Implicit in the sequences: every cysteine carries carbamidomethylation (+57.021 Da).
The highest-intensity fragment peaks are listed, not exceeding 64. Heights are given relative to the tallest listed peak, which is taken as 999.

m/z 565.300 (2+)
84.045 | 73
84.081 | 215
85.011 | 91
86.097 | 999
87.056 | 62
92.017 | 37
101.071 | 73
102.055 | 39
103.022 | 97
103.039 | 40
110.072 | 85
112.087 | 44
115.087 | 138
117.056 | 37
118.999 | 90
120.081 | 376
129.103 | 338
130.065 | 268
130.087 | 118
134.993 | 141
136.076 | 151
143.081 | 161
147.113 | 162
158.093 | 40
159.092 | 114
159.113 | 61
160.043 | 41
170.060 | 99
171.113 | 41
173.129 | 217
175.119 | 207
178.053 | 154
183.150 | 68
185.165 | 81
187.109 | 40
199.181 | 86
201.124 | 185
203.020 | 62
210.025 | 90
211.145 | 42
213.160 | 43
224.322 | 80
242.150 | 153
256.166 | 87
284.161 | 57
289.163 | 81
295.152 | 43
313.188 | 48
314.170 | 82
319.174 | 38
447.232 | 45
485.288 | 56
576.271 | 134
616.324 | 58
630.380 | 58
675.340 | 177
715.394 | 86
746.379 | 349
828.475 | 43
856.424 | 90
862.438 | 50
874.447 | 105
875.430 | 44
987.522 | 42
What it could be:
#1 [Carbamyl]-VLQAVEQGSR - fairly high, 85%
#2 anything else - very low, 15%
Matched intensity: 38%; Cleavages seen: 8 of 9; Species: Saccharomyces cerevisiae
Assigned peaks:
84.045 → Imm-E-H2O
86.097 → Imm-L/I
101.071 → Imm-Q
102.055 → Imm-E
112.087 → Imm-R-NH3
115.087 → a1
143.081 → b1
158.093 → y1-NH3
175.119 → y1
256.166 → b2
313.188 → int LQA
319.174 → y3
447.232 → y4
576.271 → y5
675.340 → y6
746.379 → y7
856.424 → y8-H2O
874.447 → y8
987.522 → y9

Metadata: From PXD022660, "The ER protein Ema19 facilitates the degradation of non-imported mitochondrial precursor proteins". The study's record names Chlamydomonas reinhardtii and Saccharomyces cerevisiae. Conditions of this sample: material: cell lysate; medium: full medium with 2% glucose; extract: GFP-Trap co-immunoprecipitation, on-bead tryptic digest. Enzyme used for proteolysis: trypsin. The mass spectrometer was Q Exactive HF. Peaks come from MaxQuant's processed lists, in which most multiply charged fragments are given as 1+.